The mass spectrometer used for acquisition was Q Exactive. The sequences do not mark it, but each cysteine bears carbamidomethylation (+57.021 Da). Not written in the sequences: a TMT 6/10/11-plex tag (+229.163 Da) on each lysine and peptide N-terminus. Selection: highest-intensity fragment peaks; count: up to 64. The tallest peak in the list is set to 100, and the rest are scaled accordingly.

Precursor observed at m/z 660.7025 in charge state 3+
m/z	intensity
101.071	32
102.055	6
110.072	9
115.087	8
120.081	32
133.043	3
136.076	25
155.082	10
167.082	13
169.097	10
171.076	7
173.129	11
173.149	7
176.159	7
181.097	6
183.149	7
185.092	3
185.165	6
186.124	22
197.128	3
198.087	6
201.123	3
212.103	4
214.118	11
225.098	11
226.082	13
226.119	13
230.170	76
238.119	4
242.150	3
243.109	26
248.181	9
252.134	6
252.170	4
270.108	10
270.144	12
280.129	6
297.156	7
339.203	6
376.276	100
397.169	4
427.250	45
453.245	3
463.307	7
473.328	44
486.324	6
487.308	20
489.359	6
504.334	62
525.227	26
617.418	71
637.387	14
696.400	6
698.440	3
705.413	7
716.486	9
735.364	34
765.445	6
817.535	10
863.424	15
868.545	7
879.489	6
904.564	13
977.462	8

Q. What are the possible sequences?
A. S(ph)QPLQNVSTVLQK
Probability: 99%
Other contenders: none in contention

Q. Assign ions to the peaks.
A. 376.276 is y1 | 504.334 is y2 | 617.418 is y3 | 716.486 is y4 | 817.535 is y5 | 904.564 is y6 | 397.169 is b1 | 525.227 is b2 | 735.364 is b4 | 863.424 is b5 | 977.462 is b6 | 486.324 is y2-H2O | 487.308 is y2-NH3 | 427.250 is b2-H3PO4 | 637.387 is b4-H3PO4 | 765.445 is b5-H3PO4 | 879.489 is b6-H3PO4 | 173.129 is internal TV-CO | 186.124 is internal NV-CO | 201.123 is internal TV | 214.118 is internal NV | 226.119 is internal QP | 242.150 is internal LQ | 243.109 is internal QN | 339.203 is internal QPL | 453.245 is internal PLQN | 101.071 is imm Q | 230.170 is whole tag

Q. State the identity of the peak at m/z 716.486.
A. The signal at m/z 716.486 is annotated y4: the last 4 residues (VLQK), charge 1+.

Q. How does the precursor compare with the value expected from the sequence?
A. Error -0.1 ppm vs. calculated m/z 660.7026.

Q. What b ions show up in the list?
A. b1, b2, b4, b5 and b6.